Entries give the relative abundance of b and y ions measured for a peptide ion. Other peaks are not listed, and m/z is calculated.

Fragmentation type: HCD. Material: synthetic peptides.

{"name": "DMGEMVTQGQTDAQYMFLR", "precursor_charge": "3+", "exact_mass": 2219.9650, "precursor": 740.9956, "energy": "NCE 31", "m_z": [175.119, 247.075, 288.203, 304.096, 365.191, 433.139, 435.271, 564.179, 566.312, 663.248, 665.316, 729.375, 857.434, 892.354, 928.471, 949.375, 959.445, 1043.498, 1144.546, 1329.626, 1558.732], "abundance": [100, 44, 30, 68, 15, 27, 51, 6, 80, 25, 2, 88, 69, 18, 44, 13, 4, 33, 46, 15, 2], "assignment": ["y1", "b2", "y2", "b3", "y5^2", "b4", "y3", "b5", "y4", "b6", "y11^2", "y5", "y6", "b8", "y7", "b9", "y16^2", "y8", "y9", "y11", "y13"]}

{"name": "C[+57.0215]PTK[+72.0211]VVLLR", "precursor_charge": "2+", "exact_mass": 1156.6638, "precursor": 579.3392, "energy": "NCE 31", "m_z": [175.119, 288.203, 300.216, 359.138, 400.274, 401.287, 435.741, 450.797, 499.324, 500.355, 559.254, 599.424, 757.391, 799.540, 900.588, 997.640], "abundance": [52, 28, 1, 1, 3, 40, 1, 16, 82, 71, 1, 100, 1, 52, 55, 19], "assignment": ["y1", "y2", "y5^2", "b3", "y6^2", "y3", "b7^2", "y7^2", "y8^2", "y4", "b4", "y5", "b6", "y6", "y7", "y8"]}

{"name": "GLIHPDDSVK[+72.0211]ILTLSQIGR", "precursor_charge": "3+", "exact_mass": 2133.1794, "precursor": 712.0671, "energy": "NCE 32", "m_z": [171.113, 175.119, 232.140, 337.203, 345.224, 387.727, 418.201, 421.256, 444.269, 467.735, 473.283, 560.315, 567.793, 624.335, 633.336, 673.399, 680.877, 731.401, 748.362, 774.447, 831.459, 835.394, 857.473, 887.531, 934.463, 952.030, 1000.615, 1134.579, 1200.731, 1247.663, 1299.799, 1360.747, 1461.795, 1574.879], "abundance": [2, 12, 12, 2, 17, 2, 1, 19, 2, 1, 22, 66, 26, 6, 2, 42, 5, 9, 7, 100, 1, 15, 1, 62, 35, 1, 22, 47, 2, 20, 1, 2, 1, 1], "assignment": ["b2", "y1", "y2", "y6^2", "y3", "y7^2", "b8^2", "b4", "y8^2", "b9^2", "y4", "y5", "b10^2", "b11^2", "b6", "y6", "b12^2", "b13^2", "b7", "y7", "b15^2", "b8", "y15^2", "y8", "b9", "b17^2", "y9", "b10", "y10", "b11", "y11", "b12", "b13", "b14"]}

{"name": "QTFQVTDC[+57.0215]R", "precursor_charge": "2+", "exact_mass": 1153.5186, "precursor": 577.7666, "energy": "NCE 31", "m_z": [175.119, 230.114, 325.650, 335.150, 377.182, 389.679, 450.177, 551.224, 604.309, 650.293, 778.351, 925.420, 980.414, 1026.467], "abundance": [59, 35, 1, 100, 27, 7, 10, 58, 4, 62, 50, 42, 1, 7], "assignment": ["y1", "b2", "y5^2", "y2", "b3", "y6^2", "y3", "y4", "b5", "y5", "y6", "y7", "b8", "y8"]}

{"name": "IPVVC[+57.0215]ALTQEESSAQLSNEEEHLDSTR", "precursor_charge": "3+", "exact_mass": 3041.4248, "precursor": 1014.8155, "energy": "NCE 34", "m_z": [175.119, 211.144, 310.213, 363.199, 409.281, 478.226, 569.312, 591.310, 640.349, 728.369, 753.433, 857.411, 982.539, 986.454, 1115.496, 1145.507, 1202.049, 1229.539, 1316.571, 1317.583, 1367.117, 1429.655, 1557.714, 1628.751, 1802.815], "abundance": [31, 49, 33, 40, 21, 29, 10, 29, 39, 37, 33, 29, 17, 23, 18, 12, 11, 34, 100, 66, 11, 41, 31, 16, 16], "assignment": ["y1", "b2", "b3", "y3", "b4", "y4", "b5", "y5", "b6", "y6", "b7", "y7", "b9", "y8", "y9", "y20^2", "y21^2", "y10", "y11", "y23^2", "y24^2", "y12", "y13", "y14", "y16"]}